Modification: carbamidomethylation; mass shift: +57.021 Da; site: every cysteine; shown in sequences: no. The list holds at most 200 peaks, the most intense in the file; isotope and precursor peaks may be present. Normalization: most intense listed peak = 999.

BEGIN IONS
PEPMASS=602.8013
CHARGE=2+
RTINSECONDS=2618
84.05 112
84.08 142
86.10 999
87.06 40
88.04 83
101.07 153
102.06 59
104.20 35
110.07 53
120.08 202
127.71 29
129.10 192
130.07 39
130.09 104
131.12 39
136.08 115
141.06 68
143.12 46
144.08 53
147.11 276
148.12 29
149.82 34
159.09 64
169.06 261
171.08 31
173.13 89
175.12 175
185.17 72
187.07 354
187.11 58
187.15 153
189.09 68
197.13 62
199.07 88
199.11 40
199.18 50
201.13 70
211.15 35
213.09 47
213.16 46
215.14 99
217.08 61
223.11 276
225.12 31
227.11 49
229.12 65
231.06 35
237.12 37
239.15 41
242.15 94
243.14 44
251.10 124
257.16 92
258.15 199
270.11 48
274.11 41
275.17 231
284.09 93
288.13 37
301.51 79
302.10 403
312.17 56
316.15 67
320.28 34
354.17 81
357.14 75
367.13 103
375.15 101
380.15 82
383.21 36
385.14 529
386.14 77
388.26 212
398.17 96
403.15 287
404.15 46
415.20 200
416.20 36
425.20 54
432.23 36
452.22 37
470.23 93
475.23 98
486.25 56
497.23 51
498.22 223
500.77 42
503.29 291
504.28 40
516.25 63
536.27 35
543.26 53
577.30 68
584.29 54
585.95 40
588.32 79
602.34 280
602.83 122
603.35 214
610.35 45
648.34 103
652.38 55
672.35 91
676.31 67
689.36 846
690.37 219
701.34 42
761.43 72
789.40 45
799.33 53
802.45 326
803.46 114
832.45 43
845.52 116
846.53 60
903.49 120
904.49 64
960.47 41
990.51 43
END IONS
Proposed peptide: (fo)-SADTLWDIQK (strong, 90%)
Modifications: formylation on the N-terminus; Molecular formula: C53H81N13O19; Share of listed intensity explained: 63%; Cleavages seen: 8 of 9; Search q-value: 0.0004; Protein: L-lactate dehydrogenase B chain (LDHB, P07195); Neutral mass: 1203.588 Da; Residues the ladder does not order: S1-A2
Identified fragments: [(147.11, "y1"), (275.17, "y2"), (388.26, "y3"), (503.29, "y4"), (689.36, "y5"), (802.45, "y6"), (903.49, "y7"), (187.07, "b2"), (302.10, "b3"), (403.15, "b4"), (129.10, "y1-H2O"), (130.09, "y1-NH3"), (257.16, "y2-H2O"), (258.15, "y2-NH3"), (486.25, "y4-NH3"), (672.35, "y5-NH3"), (169.06, "b2-H2O"), (284.09, "b3-H2O"), (385.14, "b4-H2O"), (498.22, "b5-H2O"), (799.33, "b7-H2O"), (88.04, "a1"), (274.11, "a3"), (375.15, "a4"), (187.15, "TL-CO internal"), (189.09, "DT-CO internal"), (197.13, "TL-H2O internal"), (199.07, "DT-H2O internal"), (201.13, "DI-CO internal"), (215.14, "TL internal"), (217.08, "DT internal"), (229.12, "DI internal"), (242.15, "IQ internal"), (415.20, "LWD internal"), (516.25, "DTLW internal"), (543.26, "WDIQ internal"), (84.05, "Imm-Q-NH3"), (84.08, "Imm-K-NH3"), (86.10, "Imm-L/I"), (101.07, "Imm-Q"), (159.09, "Imm-W"), (148.12, "y1 isotope"), (386.14, "b4-H2O isotope"), (404.15, "b4 isotope"), (690.37, "y5 isotope"), (803.46, "y6 isotope"), (904.49, "y7 isotope")]

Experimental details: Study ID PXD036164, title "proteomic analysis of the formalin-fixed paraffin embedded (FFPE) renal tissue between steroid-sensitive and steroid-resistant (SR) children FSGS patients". The sample material stems from Homo sapiens. The sample: material: kidney biopsy, formalin-fixed paraffin-embedded; clinical group: focal segmental glomerulosclerosis (children). Enzyme used for proteolysis: trypsin. The instrument in this experiment was Q Exactive HF; ions were fragmented by HCD.